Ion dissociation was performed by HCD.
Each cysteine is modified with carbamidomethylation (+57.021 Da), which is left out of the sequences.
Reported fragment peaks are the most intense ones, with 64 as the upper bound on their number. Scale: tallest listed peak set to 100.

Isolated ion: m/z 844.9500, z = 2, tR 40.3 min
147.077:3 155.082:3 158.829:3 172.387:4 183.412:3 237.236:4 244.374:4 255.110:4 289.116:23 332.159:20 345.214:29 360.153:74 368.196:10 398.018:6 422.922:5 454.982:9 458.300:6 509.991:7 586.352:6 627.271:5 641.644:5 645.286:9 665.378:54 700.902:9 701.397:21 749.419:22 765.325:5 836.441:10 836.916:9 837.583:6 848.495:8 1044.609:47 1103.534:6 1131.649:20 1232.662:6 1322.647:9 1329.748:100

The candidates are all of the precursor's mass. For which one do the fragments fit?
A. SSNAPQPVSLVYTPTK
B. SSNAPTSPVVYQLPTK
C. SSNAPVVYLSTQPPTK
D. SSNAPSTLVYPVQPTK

Choose B, SSNAPTSPVVYQLPTK.

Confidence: confident, 99%
Annotation: 1329.748 -> y12 | 360.153 -> b4 | 665.378 -> y12^2 | 1044.609 -> y9 | 345.214 -> y3 | 289.116 -> b3 | 749.419 -> y6 | 332.159 -> a4 | 1131.649 -> y10 | 836.441 -> parent-17^2 | 700.902 -> y13^2 | 645.286 -> b7 | 848.495 -> y7 | 1103.534 -> b11 | 586.352 -> y5 | 458.300 -> y4 | 627.271 -> b7-18 | 147.077 -> a2